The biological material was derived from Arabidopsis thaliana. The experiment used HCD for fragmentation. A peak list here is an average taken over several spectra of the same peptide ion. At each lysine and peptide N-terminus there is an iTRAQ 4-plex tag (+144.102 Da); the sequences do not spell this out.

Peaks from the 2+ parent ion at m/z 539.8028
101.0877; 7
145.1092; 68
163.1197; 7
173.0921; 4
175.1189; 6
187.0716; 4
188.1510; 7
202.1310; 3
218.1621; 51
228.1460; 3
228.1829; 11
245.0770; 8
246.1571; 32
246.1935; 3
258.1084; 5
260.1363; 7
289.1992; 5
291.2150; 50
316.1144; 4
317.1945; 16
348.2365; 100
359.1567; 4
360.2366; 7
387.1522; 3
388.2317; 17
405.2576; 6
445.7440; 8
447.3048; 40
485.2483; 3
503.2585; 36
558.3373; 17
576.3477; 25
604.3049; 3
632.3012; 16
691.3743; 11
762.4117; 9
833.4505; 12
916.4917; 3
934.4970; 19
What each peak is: 291.22 = y1 +K, 348.24 = y2 +G, 447.30 = y3 +V, 576.35 = y4 +E, 691.37 = y5 +D, 762.41 = y6 +A, 833.45 = y7 +A, 246.16 = b1 +T, 317.19 = b2 +A, 388.23 = b3 +A, 503.26 = b4 +D, 632.30 = b5 +E, 558.34 = y4-H2O, 485.25 = b4-H2O, 218.16 = a1, 289.20 = a2, 360.24 = a3, 604.30 = a5, 187.07 = internal AD, 245.08 = internal DE, 258.11 = internal AAD, 316.11 = internal ADE, 387.15 = internal AADE, 145.11 = whole tag
Best hit: TAADEVGK
Confidence: very high, 99%
Elemental formula: C40[13C]6H79N11[15N]2O16
Explained intensity: 85%
Bonds covered: 7 of 7
Source protein: DEAD-box ATP-dependent RNA helicase 3, chloroplastic (RH3, Q8L7S8)
Position in protein: 580-587
Protein's organism: Arabidopsis thaliana
Order not shown by the fragments: none